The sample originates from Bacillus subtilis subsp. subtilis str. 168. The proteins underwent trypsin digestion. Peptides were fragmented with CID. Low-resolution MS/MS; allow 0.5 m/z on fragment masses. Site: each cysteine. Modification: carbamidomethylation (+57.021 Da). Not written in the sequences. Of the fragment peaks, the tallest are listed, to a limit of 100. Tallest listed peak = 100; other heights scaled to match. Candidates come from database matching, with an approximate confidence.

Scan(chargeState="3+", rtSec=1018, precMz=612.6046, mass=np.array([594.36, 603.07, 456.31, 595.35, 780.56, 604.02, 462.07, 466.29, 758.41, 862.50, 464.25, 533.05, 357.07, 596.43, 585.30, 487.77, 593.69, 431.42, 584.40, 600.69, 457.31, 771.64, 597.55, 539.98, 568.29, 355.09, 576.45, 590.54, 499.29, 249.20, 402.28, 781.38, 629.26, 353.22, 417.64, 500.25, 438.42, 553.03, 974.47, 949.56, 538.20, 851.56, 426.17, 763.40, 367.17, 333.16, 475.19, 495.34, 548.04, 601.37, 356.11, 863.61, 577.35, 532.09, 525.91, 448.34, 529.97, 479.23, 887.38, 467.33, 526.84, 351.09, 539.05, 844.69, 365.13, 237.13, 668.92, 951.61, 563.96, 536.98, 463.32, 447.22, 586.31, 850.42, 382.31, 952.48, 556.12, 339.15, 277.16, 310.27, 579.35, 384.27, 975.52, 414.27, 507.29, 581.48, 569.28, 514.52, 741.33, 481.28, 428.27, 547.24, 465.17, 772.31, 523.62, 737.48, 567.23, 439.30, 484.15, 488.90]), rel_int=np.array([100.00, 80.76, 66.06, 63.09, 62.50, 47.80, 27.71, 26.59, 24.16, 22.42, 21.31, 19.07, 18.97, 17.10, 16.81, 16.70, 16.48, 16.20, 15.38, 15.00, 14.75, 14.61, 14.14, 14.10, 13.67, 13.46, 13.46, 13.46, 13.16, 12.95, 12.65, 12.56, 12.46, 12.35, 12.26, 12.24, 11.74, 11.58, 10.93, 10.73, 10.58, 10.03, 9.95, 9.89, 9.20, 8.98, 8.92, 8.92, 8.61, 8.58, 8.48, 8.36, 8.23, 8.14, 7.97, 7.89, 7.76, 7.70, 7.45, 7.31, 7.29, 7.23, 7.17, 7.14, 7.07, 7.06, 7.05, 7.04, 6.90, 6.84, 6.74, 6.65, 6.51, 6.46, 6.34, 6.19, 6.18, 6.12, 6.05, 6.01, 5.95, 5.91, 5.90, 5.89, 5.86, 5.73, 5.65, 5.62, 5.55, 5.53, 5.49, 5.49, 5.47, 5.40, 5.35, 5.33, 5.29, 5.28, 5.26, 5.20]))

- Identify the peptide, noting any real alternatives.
  YISRDQVSEEETNHE (confidence 99%)

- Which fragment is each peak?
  {"249.20": "a(2)", "277.16": "b(2)", "475.19": "b(8)++", "487.77": "y(8)++", "539.98": "b(9)++", "601.37": "y(10)++", "629.26": "y(5)", "668.92": "b(11)++", "758.41": "y(6)", "763.40": "b(6)", "780.56": "y(13)++", "862.50": "b(7)", "863.61": "b(7) isotope", "887.38": "y(7)", "949.56": "b(8)", "974.47": "y(8)", "975.52": "y(8) isotope"}

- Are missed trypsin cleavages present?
  After R4; 1 in total.

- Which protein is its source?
  Elongation factor Ts (tsf, P80700), residues 191 to 205.

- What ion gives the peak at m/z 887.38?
  That's y(7) at m/z 887.38, in other words the last 7 residues (EEETNHE), charge 1+.

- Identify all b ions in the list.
  b2, b6, b7, b8, b9 and b11.